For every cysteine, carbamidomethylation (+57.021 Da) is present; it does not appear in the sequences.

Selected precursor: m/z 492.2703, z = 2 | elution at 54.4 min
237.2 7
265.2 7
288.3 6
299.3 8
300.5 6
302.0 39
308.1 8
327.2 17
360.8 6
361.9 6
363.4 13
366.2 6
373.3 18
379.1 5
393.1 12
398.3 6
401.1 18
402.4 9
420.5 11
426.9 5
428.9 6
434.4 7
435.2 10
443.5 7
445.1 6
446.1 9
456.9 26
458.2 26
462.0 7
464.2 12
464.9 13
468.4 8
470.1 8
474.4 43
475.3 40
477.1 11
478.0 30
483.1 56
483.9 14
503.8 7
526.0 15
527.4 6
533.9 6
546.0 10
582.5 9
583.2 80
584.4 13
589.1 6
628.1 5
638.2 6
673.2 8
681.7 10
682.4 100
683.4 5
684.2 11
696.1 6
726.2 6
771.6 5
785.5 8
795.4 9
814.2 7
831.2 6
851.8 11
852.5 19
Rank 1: MGIVGPEFK[Label:13C(6)] (confidence 0.99)
Formula: C39[13C]6H72N10O12S | Monoisotopic mass: 982.5253 Da | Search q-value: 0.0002
Ion assignments: 302.0 [b3]; 398.3 [y7++]; 401.1 [b4]; 426.9 [y8++]; 458.2 [b5]; 483.1 [parent-H2O++]; 526.0 [y4]; 583.2 [y5]; 584.4 [y5 13C]; 682.4 [y6]; 683.4 [y6 13C]; 684.2 [b7]; 795.4 [y7]; 831.2 [b8]; 852.5 [y8]

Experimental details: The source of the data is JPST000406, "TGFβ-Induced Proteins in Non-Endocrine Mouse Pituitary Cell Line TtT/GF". The sample comes from Mus musculus. The sample was digested using trypsin. Spectrometer: LTQ Orbitrap. Fragment m/z values are accurate only to about 0.5.